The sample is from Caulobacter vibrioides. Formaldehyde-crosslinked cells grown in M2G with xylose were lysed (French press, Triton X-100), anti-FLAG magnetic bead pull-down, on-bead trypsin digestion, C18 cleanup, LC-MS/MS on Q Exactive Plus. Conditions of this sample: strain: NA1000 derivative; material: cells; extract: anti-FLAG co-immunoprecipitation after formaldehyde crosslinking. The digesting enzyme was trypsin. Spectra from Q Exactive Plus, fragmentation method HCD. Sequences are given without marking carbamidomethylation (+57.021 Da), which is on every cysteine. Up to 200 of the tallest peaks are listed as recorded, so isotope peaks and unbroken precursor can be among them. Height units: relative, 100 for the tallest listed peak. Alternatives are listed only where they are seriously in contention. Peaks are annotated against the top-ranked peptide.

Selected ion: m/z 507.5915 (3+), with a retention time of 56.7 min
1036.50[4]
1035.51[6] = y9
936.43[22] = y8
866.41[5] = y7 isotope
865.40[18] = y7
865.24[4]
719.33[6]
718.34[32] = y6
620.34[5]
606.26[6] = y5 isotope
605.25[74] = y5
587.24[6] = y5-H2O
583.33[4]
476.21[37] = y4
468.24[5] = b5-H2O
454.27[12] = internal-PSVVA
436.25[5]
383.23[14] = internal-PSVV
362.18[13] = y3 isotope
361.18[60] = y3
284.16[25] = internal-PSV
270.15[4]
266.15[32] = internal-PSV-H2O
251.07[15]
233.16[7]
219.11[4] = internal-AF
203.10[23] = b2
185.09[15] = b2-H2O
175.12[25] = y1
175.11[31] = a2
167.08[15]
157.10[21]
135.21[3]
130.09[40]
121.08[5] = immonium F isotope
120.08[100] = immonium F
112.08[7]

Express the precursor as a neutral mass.
1519.753 Da [(m/z − 1.00728) × 3].

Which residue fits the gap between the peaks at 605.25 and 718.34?
Gap 113.09: leucine or isoleucine (L/I), residue mass 113.08.

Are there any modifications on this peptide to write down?
Modifications to report: none.

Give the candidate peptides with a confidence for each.
TTPSVVAFLEDGER 0.99

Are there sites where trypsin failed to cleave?
The peptide contains none.

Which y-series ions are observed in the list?
y1, y3, y4, y5, y6, y7, y8 and y9.

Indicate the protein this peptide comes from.
Chaperone protein DnaK (dnaK, P20442), residues 35 to 48.

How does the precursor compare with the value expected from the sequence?
The computed m/z is 507.5912; the error is therefore +0.5 ppm.